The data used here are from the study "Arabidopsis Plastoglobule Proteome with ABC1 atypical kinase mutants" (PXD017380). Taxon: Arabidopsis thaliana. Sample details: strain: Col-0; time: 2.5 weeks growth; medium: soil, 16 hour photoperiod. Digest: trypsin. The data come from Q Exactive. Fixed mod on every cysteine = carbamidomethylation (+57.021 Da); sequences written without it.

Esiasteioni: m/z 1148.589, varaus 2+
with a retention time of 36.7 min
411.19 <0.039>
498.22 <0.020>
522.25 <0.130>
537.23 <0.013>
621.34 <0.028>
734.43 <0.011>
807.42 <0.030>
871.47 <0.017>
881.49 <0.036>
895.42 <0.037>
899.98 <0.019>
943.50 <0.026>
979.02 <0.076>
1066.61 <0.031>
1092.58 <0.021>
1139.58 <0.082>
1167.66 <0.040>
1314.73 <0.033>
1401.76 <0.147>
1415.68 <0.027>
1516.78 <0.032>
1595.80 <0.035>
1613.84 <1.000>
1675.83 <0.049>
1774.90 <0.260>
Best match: [Gln->pyro-Glu]-QLDASGKPDSFTGKFLVPSYR
ID confidence: 99%
Next best: none found
Modified residues: cyclisation to pyroglutamate on the N-terminus
Matched intensity: 93%
Bonds covered: 14 of 20
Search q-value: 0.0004
Species: Arabidopsis thaliana
Residues whose order the peaks leave open: Q1-D3, G13-K14, P18-R21
Assignments: 621.34 is y5, 734.43 is y6, 881.49 is y7, 1066.61 is y9, 1167.66 is y10, 1314.73 is y11, 1401.76 is y12, 1516.78 is y13, 1613.84 is y14, 807.42 is y14^2+, 871.47 is y15^2+, 899.98 is y16^2+, 943.50 is y17^2+, 979.02 is y18^2+, 411.19 is b4, 498.22 is b5, 895.42 is b9, 1415.68 is b14, 1675.83 is b16, 1774.90 is b17, 1595.80 is y14-H2O, 537.23 is b6-H2O, 1139.58 is precursor-H2O^2+